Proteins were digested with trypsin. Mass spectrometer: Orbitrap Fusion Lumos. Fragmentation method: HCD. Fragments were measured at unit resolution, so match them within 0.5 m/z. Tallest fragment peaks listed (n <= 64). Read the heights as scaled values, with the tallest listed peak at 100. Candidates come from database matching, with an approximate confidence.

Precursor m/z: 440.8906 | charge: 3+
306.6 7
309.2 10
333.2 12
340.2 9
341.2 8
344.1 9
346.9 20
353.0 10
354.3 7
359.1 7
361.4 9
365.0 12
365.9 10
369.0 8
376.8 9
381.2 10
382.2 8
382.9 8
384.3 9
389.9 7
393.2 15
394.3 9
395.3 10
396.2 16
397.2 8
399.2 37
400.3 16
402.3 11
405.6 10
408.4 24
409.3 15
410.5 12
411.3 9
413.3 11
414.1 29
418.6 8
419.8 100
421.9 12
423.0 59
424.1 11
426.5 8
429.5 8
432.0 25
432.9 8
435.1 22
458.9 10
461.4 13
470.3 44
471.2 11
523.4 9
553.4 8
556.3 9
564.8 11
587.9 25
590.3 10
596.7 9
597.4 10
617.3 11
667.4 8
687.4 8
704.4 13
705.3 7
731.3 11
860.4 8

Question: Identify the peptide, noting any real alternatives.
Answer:
* RIEAM(ox)NEKGEK, 0.99

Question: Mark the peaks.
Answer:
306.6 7 unknown
309.2 10 b5^2+
333.2 12 y3
340.2 9 unknown
341.2 8 unknown
344.1 9 unknown
346.9 20 unknown
353.0 10 unknown
354.3 7 unknown
359.1 7 unknown
361.4 9 unknown
365.0 12 unknown
365.9 10 unknown
369.0 8 unknown
376.8 9 unknown
381.2 10 b3-H2O
382.2 8 unknown
382.9 8 unknown
384.3 9 unknown
389.9 7 unknown
393.2 15 unknown
394.3 9 unknown
395.3 10 unknown
396.2 16 unknown
397.2 8 unknown
399.2 37 b3
400.3 16 unknown
402.3 11 unknown
405.6 10 unknown
408.4 24 unknown
409.3 15 unknown
410.5 12 unknown
411.3 9 unknown
413.3 11 unknown
414.1 29 unknown
418.6 8 unknown
419.8 100 unknown
421.9 12 unknown
423.0 59 unknown
424.1 11 unknown
426.5 8 unknown
429.5 8 unknown
432.0 25 unknown
432.9 8 unknown
435.1 22 unknown
458.9 10 unknown
461.4 13 unknown
470.3 44 b4
471.2 11 b4 M+1
523.4 9 b9^2+
553.4 8 unknown
556.3 9 unknown
564.8 11 unknown
587.9 25 b10^2+
590.3 10 y5
596.7 9 unknown
597.4 10 unknown
617.3 11 b5
667.4 8 unknown
687.4 8 y6-NH3
704.4 13 y6
705.3 7 y6 M+1
731.3 11 b6
860.4 8 b7

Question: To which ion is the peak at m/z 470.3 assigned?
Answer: The ion b4 gives the peak at m/z 470.3; it corresponds to the first 4 residues (RIEA), charge 1+.

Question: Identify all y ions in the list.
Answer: y3, y5 and y6.